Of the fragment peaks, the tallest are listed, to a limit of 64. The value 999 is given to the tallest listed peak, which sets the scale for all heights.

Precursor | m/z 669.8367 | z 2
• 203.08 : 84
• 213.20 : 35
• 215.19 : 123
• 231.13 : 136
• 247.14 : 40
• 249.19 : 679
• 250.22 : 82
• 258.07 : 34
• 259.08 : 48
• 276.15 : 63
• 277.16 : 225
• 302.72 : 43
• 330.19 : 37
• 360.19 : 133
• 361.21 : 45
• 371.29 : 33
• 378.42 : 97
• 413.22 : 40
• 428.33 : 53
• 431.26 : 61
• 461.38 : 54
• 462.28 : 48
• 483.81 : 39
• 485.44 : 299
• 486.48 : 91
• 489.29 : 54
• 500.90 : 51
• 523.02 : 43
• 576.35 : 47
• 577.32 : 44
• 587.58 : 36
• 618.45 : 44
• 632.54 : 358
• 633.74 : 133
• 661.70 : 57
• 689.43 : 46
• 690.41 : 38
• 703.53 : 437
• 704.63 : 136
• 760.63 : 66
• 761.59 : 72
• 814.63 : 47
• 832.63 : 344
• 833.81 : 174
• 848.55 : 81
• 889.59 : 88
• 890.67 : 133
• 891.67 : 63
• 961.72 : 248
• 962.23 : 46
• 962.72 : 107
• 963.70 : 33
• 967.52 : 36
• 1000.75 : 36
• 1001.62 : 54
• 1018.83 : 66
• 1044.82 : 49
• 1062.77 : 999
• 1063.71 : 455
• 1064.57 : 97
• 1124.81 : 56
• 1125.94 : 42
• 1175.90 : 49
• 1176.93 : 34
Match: YITEEAFGGRPV
Estimated confidence: 0.99
Molecular formula: C61H91N15O19 | Calculated monoisotopic mass: 1337.6616 Da | Precursor mass error: -2.0 ppm | Share of listed intensity explained: 70% | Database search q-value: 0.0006 | Observed mass: 1337.659 Da | Peptide ends: one end was not made by the enzyme
Ion assignments:
m/z 215.19: y2
m/z 249.19: a2
m/z 277.16: b2
m/z 360.19: b3-H2O
m/z 361.21: b3-H2O iso1
m/z 371.29: y3
m/z 378.42: b3
m/z 428.33: y4
m/z 485.44: y5
m/z 486.48: y5 iso1
m/z 489.29: b4-H2O
m/z 618.45: b5-H2O
m/z 632.54: y6
m/z 689.43: b6-H2O
m/z 703.53: y7
m/z 704.63: y7 iso1
m/z 814.63: y8-H2O
m/z 832.63: y8
m/z 833.81: y8 iso1
m/z 961.72: y9
m/z 1044.82: y10-H2O
m/z 1062.77: y10
m/z 1063.71: y10 iso1
m/z 1124.81: b10
m/z 1125.94: b10 iso1
m/z 1175.90: y11
m/z 1176.93: y11 iso1

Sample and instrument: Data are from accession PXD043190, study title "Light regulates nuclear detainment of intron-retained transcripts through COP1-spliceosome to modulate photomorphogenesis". organism=Arabidopsis thaliana. Experimental condition: genotype: DCS4 overexpression (Flag tag); treatment: immunoprecipitation bait DCS4 (Flag tag). Enzyme used for proteolysis: trypsin. Instrument used: Orbitrap Fusion. Fragmentation used: HCD. Low-resolution MS/MS; allow 0.5 m/z on fragment masses.